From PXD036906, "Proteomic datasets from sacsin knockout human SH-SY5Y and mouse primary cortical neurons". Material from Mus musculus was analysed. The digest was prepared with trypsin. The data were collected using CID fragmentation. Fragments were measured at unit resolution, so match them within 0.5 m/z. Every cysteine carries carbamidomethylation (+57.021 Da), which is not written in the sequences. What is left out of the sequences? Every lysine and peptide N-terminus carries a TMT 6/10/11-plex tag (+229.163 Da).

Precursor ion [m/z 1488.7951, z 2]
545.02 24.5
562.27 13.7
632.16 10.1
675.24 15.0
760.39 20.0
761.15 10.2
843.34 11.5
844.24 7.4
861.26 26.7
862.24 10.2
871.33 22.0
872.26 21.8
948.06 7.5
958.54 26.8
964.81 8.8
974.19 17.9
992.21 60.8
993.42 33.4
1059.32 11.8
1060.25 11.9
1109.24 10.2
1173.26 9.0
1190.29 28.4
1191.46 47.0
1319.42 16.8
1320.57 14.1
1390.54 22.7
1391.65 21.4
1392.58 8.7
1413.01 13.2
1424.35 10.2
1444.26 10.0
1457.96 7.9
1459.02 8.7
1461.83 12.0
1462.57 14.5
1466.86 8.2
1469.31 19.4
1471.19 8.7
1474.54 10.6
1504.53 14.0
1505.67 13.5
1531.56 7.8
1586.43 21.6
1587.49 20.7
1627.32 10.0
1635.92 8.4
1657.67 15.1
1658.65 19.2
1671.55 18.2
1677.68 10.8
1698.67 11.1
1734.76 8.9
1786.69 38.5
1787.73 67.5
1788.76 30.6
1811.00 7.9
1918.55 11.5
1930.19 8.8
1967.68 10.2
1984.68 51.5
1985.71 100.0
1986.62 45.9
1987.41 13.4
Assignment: LSDSQTMPTPWLAEMTSPVISVK, secure
Modified residues: only the fixed ones
Calculated monoisotopic mass: 2975.5754 Da
Mass error: +0.1 ppm
Bond coverage: 12 of 22
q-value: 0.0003
Source protein: Coxsackievirus and adenovirus receptor homolog (Cxadr, P97792)
Observed mass: 2975.576 Da
Stretches of unproven order: L1-D3, Q5-T6, P8-T9, P10-L12, E14-M15, P18-V19, S21-K23
Fragment assignments: 545.02 is b3; 562.27 is y3; 632.16 is b4; 675.24 is y4; 843.34 is b6-H2O; 861.26 is b6; 862.24 is b6 isotope; 871.33 is y6; 958.54 is y7; 974.19 is b7-H2O; 992.21 is b7; 1059.32 is y8; 1173.26 is b9-NH3; 1190.29 is b9 or y9; 1319.42 is y10; 1320.57 is y10 isotope; 1390.54 is y11; 1391.65 is y11 isotope; 1586.43 is b12; 1587.49 is b12 isotope; 1657.67 is b13; 1658.65 is b13 isotope; 1786.69 is y14; 1984.68 is y16